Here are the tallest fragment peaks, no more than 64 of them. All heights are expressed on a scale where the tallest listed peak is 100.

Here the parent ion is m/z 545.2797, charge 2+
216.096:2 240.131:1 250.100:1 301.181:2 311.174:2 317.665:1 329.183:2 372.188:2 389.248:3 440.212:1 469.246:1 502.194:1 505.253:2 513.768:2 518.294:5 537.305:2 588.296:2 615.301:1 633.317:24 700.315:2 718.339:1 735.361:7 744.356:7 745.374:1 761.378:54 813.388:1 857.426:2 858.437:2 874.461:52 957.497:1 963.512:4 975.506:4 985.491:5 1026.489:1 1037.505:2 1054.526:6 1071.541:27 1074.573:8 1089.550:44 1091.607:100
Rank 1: NTLQDEK(+86.04)R
How sure: highly likely, 90%
Modified residues: hydroxyisobutyrylation on K7
Monoisotopic mass: 1088.5462 Da
Backbone bonds with an ion: 6 of 7
Protein: Myosin-11 (Myh11, O08638)
Protein positions: 1725-1732
Taxon: Mus musculus
Marked peaks:
216.096 2 b2
240.131 1 ?
250.100 1 ?
301.181 2 ?
311.174 2 b3-18
317.665 1 ?
329.183 2 b3
372.188 2 y5-18^2+
389.248 3 y2
440.212 1 b4-17
469.246 1 ?
502.194 1 ?
505.253 2 ?
513.768 2 ?
518.294 5 y3
537.305 2 ?
588.296 2 ?
615.301 1 y4-18
633.317 24 y4
700.315 2 ?
718.339 1 ?
735.361 7 ?
744.356 7 y5-17
745.374 1 ?
761.378 54 y5
813.388 1 ?
857.426 2 y6-17
858.437 2 ?
874.461 52 y6
957.497 1 y7-18
963.512 4 ?
975.506 4 y7
985.491 5 ?
1026.489 1 ?
1037.505 2 ?
1054.526 6 ?
1071.541 27 ?
1074.573 8 ?
1089.550 44 prec
1091.607 100 ?

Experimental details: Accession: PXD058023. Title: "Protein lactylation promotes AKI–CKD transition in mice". Source organism: Mus musculus. Conditions of this sample: material: kidney. Peptides were generated by digestion with trypsin. The instrument in this experiment was timsTOF Pro. Fragment m/z values are singly charged equivalents where a charge could be assigned, and as recorded otherwise.